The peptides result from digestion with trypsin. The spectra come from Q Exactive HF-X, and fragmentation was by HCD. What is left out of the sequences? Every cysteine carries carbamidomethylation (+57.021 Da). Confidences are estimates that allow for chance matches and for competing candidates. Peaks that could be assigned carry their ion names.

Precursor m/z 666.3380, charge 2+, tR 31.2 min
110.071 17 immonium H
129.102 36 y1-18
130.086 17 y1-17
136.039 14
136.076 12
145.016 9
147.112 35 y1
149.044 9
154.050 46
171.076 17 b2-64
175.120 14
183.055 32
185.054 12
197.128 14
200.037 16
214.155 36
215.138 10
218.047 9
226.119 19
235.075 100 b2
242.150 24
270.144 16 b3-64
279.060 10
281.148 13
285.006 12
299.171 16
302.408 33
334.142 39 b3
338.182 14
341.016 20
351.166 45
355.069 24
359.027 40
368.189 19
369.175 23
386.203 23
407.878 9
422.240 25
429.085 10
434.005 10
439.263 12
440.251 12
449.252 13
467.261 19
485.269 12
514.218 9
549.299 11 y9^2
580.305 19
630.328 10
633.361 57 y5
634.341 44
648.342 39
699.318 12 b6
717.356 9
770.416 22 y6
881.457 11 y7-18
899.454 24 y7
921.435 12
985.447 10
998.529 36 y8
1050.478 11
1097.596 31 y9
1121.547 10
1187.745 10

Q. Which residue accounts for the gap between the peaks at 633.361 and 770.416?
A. Taking the difference yields 137.055, in agreement with histidine (H), residue mass 137.059.

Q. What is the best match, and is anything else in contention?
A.
1. SM[+15.9949]VVEHPEFLK (99%)

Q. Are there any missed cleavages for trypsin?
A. None were missed.

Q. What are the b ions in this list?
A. b2, b3 and b6.

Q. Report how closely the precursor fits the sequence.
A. Compared with the calculated m/z (666.3368), the error amounts to +1.7 ppm.

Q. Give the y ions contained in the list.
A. y1, y5, y6, y7, y8 and y9.